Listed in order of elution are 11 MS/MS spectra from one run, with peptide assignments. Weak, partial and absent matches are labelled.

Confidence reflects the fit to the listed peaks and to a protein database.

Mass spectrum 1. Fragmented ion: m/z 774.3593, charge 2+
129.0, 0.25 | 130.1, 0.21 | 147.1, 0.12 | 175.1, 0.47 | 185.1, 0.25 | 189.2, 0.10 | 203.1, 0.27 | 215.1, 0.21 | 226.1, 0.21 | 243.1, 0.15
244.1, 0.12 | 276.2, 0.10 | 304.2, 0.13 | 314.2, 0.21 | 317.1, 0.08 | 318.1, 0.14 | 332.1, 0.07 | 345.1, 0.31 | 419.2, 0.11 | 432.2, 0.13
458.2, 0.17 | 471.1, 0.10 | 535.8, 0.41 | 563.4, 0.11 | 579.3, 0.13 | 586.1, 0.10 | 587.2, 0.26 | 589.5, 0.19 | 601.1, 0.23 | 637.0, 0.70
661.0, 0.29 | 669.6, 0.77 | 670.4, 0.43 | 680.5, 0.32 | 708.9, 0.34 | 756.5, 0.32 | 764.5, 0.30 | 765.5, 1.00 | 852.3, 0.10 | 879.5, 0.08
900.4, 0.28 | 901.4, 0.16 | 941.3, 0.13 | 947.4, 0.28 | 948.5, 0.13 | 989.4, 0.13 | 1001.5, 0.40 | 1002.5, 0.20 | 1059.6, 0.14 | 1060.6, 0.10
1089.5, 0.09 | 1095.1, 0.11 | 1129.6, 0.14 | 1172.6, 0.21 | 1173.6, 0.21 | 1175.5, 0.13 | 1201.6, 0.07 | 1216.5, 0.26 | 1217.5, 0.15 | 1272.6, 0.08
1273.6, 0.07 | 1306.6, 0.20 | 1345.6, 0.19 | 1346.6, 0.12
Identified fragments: 189.2 = y2+, 276.2 = y3+, 900.4 = y8+, 1001.5 = y9+, 1129.6 = y10+, 1216.5 = y11+, 1345.6 = y12+, 203.1 = b2+, 332.1 = b3+, 419.2 = b4+, 941.3 = b8+, 535.8 = b9++, 1201.6 = b10+, 1272.6 = b11+, 637.0 = b11++, 680.5 = b12++, 708.9 = b13++, 185.1 = b2-H2O+, 314.2 = b3-H2O+, 175.1 = a2+, 304.2 = a3+, 765.5 = prec-H2O++, 901.4 = y8+ iso1, 1002.5 = y9+ iso1, 1217.5 = y11+ iso1, 1273.6 = b11+ iso1, 1346.6 = y12+ iso1
Best candidate: TTESQTHREMASGL
Estimated confidence: 99%
Calculated monoisotopic mass: 1546.7046 Da; Measured neutral mass: 1546.704 Da; Stretches of unproven order: H7-R8

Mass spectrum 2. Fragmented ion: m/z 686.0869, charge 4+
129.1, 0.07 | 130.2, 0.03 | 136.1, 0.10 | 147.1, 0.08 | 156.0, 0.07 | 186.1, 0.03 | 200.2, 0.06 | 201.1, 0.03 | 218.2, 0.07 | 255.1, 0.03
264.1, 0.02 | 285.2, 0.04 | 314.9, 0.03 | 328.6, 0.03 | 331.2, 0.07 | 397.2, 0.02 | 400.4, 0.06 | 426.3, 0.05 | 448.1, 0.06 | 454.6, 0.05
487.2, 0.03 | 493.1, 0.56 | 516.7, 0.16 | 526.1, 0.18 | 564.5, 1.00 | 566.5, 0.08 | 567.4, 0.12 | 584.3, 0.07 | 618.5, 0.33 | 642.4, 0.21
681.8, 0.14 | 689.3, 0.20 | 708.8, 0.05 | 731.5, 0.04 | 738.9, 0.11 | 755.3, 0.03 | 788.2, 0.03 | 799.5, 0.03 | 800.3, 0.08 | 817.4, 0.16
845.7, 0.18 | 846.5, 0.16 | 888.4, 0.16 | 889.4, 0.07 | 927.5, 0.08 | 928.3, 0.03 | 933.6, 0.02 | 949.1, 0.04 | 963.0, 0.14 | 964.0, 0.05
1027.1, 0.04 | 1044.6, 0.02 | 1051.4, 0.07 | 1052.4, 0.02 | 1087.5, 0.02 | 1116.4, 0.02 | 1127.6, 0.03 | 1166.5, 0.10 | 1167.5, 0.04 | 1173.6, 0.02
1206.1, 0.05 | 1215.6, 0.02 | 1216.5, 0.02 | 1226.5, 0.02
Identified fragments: 147.1 = y1+, 218.2 = y2+, 331.2 = y3+, 689.3 = y7+, 817.4 = y8+, 888.4 = y9+, 1051.4 = y10+, 1166.5 = y11+, 264.1 = b4++, 328.6 = b5++, 397.2 = b6++, 738.9 = b13++, 493.1 = b13+++, 845.7 = b15++, 564.5 = b15+++, 927.5 = b16++, 963.0 = b17++, 642.4 = b17+++, 1027.1 = b18++, 1206.1 = b22++, 526.1 = b14+++ or y10++, 618.5 = y6+ or b16+++, 136.1 = Imm-Y, 1052.4 = y10+ iso1
Best candidate: RK[+42.0106]AEEHISSSHGDVDYAQASAELAK
Estimated confidence: 60%
Could also be: [+42.0106]-RKAEEHISSSHGDVDYAQASAELAK [15%]
Measured neutral mass: 2740.318 Da

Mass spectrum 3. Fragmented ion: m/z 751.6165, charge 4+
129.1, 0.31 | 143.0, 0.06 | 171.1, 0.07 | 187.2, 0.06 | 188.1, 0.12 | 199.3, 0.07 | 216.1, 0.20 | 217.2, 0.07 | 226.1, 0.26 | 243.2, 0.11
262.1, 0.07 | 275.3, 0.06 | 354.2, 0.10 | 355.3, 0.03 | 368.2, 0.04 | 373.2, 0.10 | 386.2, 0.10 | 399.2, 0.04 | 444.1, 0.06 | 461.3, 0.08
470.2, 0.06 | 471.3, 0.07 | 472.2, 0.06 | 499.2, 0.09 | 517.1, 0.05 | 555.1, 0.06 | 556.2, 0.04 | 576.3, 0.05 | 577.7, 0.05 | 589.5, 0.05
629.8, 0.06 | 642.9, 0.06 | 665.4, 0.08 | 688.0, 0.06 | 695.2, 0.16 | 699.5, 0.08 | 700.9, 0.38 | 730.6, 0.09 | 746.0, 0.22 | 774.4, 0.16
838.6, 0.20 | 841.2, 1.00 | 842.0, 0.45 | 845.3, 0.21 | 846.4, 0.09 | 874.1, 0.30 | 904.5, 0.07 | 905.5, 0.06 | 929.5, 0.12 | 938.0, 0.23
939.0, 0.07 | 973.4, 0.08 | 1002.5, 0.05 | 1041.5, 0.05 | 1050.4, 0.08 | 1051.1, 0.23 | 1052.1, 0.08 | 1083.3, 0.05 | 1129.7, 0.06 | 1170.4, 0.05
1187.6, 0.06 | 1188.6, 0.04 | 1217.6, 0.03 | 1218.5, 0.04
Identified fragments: 275.3 = y2+, 461.3 = y3+, 576.3 = y4+, 845.3 = y7+, 973.4 = y8+, 1187.6 = y10+, 774.4 = y14++, 838.6 = y15++, 874.1 = y16++, 938.0 = y17++, 1050.4 = y19++, 700.9 = y19+++, 216.1 = b2+, 517.1 = b5+, 746.0 = b7+, 129.1 = y1-H2O+, 386.2 = b4-H2O+, 499.2 = b5-H2O+, 188.1 = a2+, 846.4 = y7+ iso1, 1188.6 = y10+ iso1
Best candidate: NTSTINN[+0.9840]GTPQQAQSMAATIKPGDDWKK
Estimated confidence: 60%
Could also be: NTSTINNGTPQ[+0.9840]QAQSMAATIKPGDDWKK [20%]; NTSTINNGTPQQ[+0.9840]AQSMAATIKPGDDWKK [5%]; NTSTIN[+0.9840]NGTPQQAQSMAATIKPGDDWKK [5%]
Protein match: Probable ATP-dependent RNA helicase DDX6 (Ddx6, P54823); Measured neutral mass: 3002.437 Da

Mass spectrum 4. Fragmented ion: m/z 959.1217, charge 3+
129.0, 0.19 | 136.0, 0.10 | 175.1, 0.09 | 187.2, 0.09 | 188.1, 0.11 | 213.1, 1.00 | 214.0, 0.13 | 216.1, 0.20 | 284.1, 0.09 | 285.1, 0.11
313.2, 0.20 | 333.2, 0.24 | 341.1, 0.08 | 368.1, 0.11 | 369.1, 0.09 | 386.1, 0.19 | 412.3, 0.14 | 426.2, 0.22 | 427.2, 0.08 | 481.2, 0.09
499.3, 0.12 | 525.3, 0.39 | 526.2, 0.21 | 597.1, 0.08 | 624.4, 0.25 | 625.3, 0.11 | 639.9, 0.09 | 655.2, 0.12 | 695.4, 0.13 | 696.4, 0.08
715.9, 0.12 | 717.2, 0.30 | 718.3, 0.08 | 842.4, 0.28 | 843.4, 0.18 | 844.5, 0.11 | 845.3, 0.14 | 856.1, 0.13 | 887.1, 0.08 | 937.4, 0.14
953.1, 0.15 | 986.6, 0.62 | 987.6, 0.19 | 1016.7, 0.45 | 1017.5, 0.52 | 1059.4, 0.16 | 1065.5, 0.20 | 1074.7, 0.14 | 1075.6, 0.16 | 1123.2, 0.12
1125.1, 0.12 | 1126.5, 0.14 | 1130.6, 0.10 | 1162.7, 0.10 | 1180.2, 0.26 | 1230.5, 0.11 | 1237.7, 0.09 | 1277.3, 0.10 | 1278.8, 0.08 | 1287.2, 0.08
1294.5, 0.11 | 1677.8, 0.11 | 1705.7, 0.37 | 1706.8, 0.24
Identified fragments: 333.2 = y2+, 717.2 = y6+, 845.3 = y7+, 1059.4 = y9+, 1130.6 = y10+, 986.6 = y18++, 1065.5 = y20++, 1123.2 = y21++, 1180.2 = y22++, 1287.2 = y24++, 216.1 = b2+, 129.0 = y1-H2O+, 285.1 = b3-H2O+, 386.1 = b4-H2O+, 188.1 = a2+, 953.1 = prec-H2O+++
Best candidate: NTSTINN[+0.9840]GTPQQAQSMAATIKPGDDWK
Estimated confidence: 85%
Calculated monoisotopic mass: 2874.3454 Da; Protein match: Probable ATP-dependent RNA helicase DDX6 (Ddx6, P54823); Measured neutral mass: 2874.343 Da; Stretches of unproven order: N1-T2, T4-I5, G8-T9, P10-A17, T19-I20, P22-D25, W26-K27

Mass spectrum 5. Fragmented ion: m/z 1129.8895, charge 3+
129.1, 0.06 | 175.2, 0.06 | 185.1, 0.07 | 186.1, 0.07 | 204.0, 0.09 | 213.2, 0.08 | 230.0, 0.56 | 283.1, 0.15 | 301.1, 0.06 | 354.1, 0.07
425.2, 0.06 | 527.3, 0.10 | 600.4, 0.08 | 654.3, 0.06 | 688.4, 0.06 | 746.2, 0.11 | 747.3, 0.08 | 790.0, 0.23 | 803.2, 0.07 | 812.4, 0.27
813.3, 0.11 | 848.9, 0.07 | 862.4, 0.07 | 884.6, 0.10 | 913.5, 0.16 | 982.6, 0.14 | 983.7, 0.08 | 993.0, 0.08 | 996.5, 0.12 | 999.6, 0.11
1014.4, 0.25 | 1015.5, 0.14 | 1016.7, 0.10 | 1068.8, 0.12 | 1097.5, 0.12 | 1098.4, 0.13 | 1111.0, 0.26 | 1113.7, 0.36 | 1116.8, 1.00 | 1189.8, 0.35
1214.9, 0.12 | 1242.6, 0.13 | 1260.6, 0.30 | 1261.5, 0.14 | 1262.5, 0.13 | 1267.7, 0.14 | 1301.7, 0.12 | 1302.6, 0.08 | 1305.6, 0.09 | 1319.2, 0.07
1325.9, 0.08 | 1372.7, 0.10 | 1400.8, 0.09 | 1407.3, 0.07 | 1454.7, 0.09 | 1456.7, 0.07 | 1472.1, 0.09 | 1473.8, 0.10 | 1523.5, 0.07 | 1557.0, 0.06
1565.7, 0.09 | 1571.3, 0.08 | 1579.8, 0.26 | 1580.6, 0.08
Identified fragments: 230.0 = y2+, 600.4 = y5+, 812.4 = y7+, 913.5 = y8+, 1014.4 = y9+, 1113.7 = y10+, 1301.7 = y12+, 1372.7 = y13+, 1473.8 = y14+, 425.2 = b3+, 746.2 = b6+, 1189.8 = b10+, 1260.6 = b11+, 1472.1 = b28++, 996.5 = y9-H2O+, 1456.7 = y14-NH3+, 1242.6 = b11-H2O+, 848.9 = b16-H2O++, 884.6 = b17-H2O++, 213.2 = y2-NH3+ or b3++, 813.3 = y7+ iso1, 1261.5 = b11+ iso1, 1302.6 = y12+ iso1
Best candidate: NYFLAHPMQSAPQGATAQTASTVTTPDRTLPN isolated at M+1
Estimated confidence: 95%
Calculated monoisotopic mass: 3385.6361 Da; Measured neutral mass: 3386.647 Da (M+1 peak); Stretches of unproven order: N1-F3, L4-H6, P7-S10, P12-Q18, S21-T22, P26-D27, T29-L30, P31-N32

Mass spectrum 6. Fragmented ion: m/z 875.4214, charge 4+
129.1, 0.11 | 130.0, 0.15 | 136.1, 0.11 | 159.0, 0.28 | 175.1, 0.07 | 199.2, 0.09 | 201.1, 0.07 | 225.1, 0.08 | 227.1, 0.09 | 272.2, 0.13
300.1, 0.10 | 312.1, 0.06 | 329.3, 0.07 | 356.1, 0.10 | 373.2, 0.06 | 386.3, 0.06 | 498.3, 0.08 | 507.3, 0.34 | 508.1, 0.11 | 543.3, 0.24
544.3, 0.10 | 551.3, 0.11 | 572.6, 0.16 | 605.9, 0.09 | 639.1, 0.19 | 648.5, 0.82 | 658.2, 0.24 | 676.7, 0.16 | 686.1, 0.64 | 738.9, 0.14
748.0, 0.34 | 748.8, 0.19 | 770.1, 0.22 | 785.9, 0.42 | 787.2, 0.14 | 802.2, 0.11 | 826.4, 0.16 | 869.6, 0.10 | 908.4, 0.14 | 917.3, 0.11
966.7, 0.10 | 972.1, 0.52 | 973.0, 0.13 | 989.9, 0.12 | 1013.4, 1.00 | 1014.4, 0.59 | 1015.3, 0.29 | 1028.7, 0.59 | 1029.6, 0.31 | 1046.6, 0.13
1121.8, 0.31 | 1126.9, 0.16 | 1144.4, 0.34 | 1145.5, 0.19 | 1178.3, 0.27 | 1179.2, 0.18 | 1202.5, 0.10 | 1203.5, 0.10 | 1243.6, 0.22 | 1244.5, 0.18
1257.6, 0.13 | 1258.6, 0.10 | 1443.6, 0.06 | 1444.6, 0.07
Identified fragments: 175.1 = y1+, 272.2 = y2+, 373.2 = y3+, 543.3 = y5+, 658.2 = y6+, 787.2 = y7+, 1013.4 = y9+, 507.3 = y9++, 1144.4 = y10+, 572.6 = y10++, 1257.6 = y11+, 1443.6 = y12+, 225.1 = b2+, 826.4 = b14++, 551.3 = b14+++, 908.4 = b15++, 605.9 = b15+++, 972.1 = b16++, 648.5 = b16+++, 1028.7 = b17++, 686.1 = b17+++, 1121.8 = b18++, 748.0 = b18+++, 1178.3 = b19++, 785.9 = b19+++, 1243.6 = b20++, 356.1 = y3-NH3+, 136.1 = Imm-Y, 159.0 = Imm-W, 544.3 = y5+ iso1, 1014.4 = y9+ iso1, 1145.5 = y10+ iso1, 1258.6 = y11+ iso1, 1444.6 = y12+ iso1
Best candidate: HSEYNPSSTERLHLYQIWIMPEEN[+0.9840]GITPR
Estimated confidence: 95%
Calculated monoisotopic mass: 3497.6674 Da; Measured neutral mass: 3497.656 Da; Stretches of unproven order: H1-S2, E3-L14, P21-E22, G25-I26

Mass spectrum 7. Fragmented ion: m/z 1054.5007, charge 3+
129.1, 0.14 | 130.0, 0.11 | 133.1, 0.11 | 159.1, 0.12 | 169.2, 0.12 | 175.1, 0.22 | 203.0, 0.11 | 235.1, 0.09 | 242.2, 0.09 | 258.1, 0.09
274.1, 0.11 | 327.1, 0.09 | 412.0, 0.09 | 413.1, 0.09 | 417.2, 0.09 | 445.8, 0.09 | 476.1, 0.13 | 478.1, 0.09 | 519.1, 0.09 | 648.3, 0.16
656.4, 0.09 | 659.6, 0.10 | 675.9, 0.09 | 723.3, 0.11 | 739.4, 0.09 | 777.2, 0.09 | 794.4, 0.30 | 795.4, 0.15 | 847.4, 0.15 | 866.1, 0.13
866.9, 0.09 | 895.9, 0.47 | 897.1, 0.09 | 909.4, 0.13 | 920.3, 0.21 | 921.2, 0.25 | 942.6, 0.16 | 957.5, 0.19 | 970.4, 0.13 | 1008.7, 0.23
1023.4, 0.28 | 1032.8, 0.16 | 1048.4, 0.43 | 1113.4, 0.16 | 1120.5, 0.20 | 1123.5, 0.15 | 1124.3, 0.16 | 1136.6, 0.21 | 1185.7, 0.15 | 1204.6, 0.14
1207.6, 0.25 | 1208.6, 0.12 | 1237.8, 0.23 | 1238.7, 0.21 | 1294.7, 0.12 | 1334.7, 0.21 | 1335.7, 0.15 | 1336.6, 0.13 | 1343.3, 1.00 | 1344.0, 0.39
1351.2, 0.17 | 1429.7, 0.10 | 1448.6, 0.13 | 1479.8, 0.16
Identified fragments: 175.1 = y1+, 723.3 = y6+, 794.4 = y7+, 909.4 = y8+, 1023.4 = y9+, 1136.6 = y10+, 1207.6 = y11+, 1448.6 = y13+, 1008.7 = y17++, 1123.5 = y19++, 1294.7 = y22++, 1343.3 = y23++, 895.9 = y23+++, 1479.8 = y26++, 203.0 = b2+, 476.1 = b5+, 675.9 = b18+++, 417.2 = y3-NH3+, 1429.7 = b13+ or b26++, 1048.4 = prec-H2O+++, 159.1 = Imm-W, 795.4 = y7+ iso1, 1208.6 = y11+ iso1
Best candidate: MASGEPLNDDDRKPWLQALNDAAFAMQR isolated at M+1
Estimated confidence: 85%
Calculated monoisotopic mass: 3159.4866 Da; Measured neutral mass: 3160.480 Da (M+1 peak); Stretches of unproven order: M1-A2, S3-E5, L7-D9, R12-W15, L16-Q17, A23-Q27

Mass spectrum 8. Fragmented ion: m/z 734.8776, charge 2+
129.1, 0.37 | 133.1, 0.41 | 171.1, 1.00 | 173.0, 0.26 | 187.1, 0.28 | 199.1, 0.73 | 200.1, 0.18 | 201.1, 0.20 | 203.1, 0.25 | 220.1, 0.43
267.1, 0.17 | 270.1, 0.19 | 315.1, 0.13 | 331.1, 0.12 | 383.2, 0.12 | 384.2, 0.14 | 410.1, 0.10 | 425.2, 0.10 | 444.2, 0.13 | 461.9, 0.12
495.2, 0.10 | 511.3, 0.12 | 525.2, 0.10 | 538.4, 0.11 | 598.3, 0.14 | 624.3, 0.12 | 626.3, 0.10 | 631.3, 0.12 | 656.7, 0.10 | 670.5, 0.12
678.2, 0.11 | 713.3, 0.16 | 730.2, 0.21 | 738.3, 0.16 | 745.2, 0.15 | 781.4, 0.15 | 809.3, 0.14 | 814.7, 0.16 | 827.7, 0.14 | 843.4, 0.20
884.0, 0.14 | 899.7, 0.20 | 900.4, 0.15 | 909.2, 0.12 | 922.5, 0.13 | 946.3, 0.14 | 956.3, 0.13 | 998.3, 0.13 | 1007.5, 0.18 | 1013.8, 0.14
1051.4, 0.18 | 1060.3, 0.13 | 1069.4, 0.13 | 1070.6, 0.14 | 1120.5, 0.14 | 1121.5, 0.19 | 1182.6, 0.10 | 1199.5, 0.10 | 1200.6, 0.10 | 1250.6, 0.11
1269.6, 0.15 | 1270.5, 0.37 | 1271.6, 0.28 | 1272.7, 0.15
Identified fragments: 133.1 = y1+, 220.1 = y2+, 730.2 = y6+, 843.4 = y7+, 956.3 = y8+, 1199.5 = y10+, 1270.5 = y11+, 199.1 = b2+, 270.1 = b3+, 384.2 = b4+, 626.3 = b6+, 1007.5 = b9+, 1120.5 = b10+, 331.1 = y3-H2O+, 444.2 = y4-H2O+, 713.3 = y6-NH3+, 495.2 = b5-H2O+, 171.1 = a2+, 598.3 = a6+, 1271.6 = y11+ iso1
Best candidate: VVANQ[+0.9840]IIHMLESN
Estimated confidence: 70%
Could also be: VVAN[+0.9840]QIIHMLESN [25%]
Measured neutral mass: 1467.741 Da

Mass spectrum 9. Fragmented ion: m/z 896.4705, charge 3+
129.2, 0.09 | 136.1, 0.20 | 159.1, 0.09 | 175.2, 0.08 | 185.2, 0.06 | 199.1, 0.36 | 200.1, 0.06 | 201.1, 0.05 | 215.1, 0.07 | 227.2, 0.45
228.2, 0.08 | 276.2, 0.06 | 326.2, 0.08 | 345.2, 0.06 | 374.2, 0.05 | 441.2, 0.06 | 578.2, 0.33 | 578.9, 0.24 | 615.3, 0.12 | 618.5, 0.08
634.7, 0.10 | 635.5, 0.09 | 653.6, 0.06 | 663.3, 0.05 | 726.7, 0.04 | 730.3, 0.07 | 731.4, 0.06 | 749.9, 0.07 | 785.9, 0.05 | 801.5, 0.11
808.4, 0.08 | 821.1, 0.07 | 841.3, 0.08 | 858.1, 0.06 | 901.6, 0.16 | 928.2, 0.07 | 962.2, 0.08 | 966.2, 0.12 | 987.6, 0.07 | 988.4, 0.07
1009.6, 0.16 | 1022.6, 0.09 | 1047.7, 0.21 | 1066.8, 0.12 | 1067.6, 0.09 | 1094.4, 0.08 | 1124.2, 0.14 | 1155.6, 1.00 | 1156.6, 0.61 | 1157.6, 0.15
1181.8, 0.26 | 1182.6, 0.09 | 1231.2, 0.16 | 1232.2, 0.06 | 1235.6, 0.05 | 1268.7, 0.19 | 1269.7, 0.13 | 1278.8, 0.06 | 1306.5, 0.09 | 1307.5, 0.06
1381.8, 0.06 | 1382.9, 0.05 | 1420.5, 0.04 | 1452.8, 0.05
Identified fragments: 175.2 = y1+, 374.2 = y3+, 615.3 = y5+, 730.3 = y6+, 801.5 = y7+, 987.6 = y9+, 1155.6 = y11+, 578.2 = y11++, 1268.7 = y12+, 634.7 = y12++, 1381.8 = y13+, 1452.8 = y14+, 808.4 = y15++, 901.6 = y17++, 966.2 = y18++, 1009.6 = y19++, 1066.8 = y20++, 1124.2 = y21++, 1181.8 = y22++, 1231.2 = y23++, 821.1 = y23+++, 227.2 = b2+, 326.2 = b3+, 441.2 = b4+, 1235.6 = b11+, 618.5 = b11++, 1306.5 = b12+, 1278.8 = y24-H2O++, 199.1 = a2+, 136.1 = Imm-Y, 1156.6 = y11+ iso1, 1269.7 = y12+ iso1, 1307.5 = b12+ iso1, 1382.9 = y13+ iso1
Best candidate: LLVDNN[+0.9840]SEGEYAIIPASVADKIAQR
Estimated confidence: 50%
Could also be: LLVDN[+0.9840]NSEGEYAIIPASVADKIAQR [50%]
Measured neutral mass: 2686.390 Da

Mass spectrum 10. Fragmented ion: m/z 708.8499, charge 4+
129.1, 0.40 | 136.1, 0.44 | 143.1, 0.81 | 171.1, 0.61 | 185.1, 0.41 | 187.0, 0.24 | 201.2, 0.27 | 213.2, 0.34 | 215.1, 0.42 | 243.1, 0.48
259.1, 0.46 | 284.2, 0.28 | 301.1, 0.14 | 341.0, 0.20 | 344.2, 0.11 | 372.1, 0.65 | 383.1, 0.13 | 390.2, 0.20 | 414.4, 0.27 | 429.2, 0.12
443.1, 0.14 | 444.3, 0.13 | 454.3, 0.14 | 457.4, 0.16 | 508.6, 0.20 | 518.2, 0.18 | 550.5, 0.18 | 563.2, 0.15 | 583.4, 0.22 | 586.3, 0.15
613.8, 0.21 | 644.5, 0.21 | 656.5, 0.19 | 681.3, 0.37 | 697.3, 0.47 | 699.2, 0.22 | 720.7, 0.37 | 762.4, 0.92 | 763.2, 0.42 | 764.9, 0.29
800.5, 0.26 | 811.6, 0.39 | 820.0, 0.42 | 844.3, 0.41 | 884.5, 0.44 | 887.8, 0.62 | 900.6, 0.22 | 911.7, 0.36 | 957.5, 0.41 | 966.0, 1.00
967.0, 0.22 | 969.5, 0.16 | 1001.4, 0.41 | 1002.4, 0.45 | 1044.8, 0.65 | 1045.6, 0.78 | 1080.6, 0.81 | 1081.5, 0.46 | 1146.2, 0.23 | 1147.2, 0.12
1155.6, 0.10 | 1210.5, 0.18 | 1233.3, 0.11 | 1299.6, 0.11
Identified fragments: 518.2 = y4+, 681.3 = y5+, 957.5 = y7+, 762.4 = y12++, 820.0 = y13++, 884.5 = y14++, 966.0 = y15++, 644.5 = y15+++, 1001.4 = y16++, 1044.8 = y17++, 697.3 = y17+++, 1080.6 = y18++, 1146.2 = y19++, 1210.5 = y20++, 171.1 = b2+, 284.2 = b3+, 129.1 = y1-H2O+, 243.1 = y2-H2O+, 143.1 = a2+, 136.1 = Imm-Y
Best candidate: GLIEEMASAYEDPKEVIEFYSK[+42.0106]NK
Estimated confidence: 85%
Calculated monoisotopic mass: 2831.3575 Da; Measured neutral mass: 2831.370 Da; Stretches of unproven order: G1-L2, P13-I17, E18-F19, S21-K24

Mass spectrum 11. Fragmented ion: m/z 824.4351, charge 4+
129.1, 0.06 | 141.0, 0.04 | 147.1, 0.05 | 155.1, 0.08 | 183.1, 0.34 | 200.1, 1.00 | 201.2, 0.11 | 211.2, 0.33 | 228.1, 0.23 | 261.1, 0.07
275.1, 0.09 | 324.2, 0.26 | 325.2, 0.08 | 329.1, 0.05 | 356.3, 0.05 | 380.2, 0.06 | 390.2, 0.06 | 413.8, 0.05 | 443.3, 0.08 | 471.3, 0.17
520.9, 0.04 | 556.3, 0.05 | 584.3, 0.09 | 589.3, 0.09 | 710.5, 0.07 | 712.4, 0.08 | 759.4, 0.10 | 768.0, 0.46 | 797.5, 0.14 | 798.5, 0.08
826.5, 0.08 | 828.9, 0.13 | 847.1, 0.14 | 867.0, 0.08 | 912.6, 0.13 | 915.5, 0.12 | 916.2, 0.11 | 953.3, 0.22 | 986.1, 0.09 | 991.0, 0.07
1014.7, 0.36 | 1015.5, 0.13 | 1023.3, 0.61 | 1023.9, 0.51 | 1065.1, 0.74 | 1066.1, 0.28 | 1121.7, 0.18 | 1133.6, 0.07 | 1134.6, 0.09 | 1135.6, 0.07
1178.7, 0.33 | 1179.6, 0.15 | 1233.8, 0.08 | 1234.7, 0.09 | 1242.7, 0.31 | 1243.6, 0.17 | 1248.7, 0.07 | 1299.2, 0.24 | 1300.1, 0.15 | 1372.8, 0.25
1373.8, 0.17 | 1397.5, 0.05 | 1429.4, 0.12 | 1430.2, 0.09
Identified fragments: 147.1 = y1+, 275.1 = y3+, 390.2 = y4+, 589.3 = y6+, 759.4 = y8+, 380.2 = y8++, 797.5 = y15++, 847.1 = y16++, 912.6 = y17++, 986.1 = y18++, 1014.7 = y19++, 1065.1 = y20++, 710.5 = y20+++, 1121.7 = y21++, 1178.7 = y22++, 1242.7 = y23++, 828.9 = y23+++, 1299.2 = y24++, 1372.8 = y25++, 915.5 = y25+++, 1429.4 = y26++, 953.3 = y26+++, 991.0 = y27+++, 228.1 = b2+, 129.1 = y1-H2O+, 211.2 = b2-NH3+, 200.1 = a2+ or y2-H2O+
Best candidate: NIPLLFLQNITGFMVGRD[+14.0157]YEAEGIAKDGAK
Estimated confidence: 25%
Could also be: NIPLLFLQNITGFMVGRDYE[+14.0157]AEGIAKDGAK [25%]; NIPLLFLQNITGFMVGRDYEAE[+14.0157]GIAKDGAK [25%]; NIPLLFLQNITGFMVGR[+14.0157]DYEAEGIAKDGAK [10%]
Protein match: Methylcrotonoyl-CoA carboxylase beta chain, mitochondrial (Mccc2, Q3ULD5); Measured neutral mass: 3293.711 Da

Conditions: Proteins were proteolysed with trypsin. Fragmentation was carried out by HCD, with Orbitrap Fusion as the instrument. Expect fragment mass errors of up to 0.5 m/z.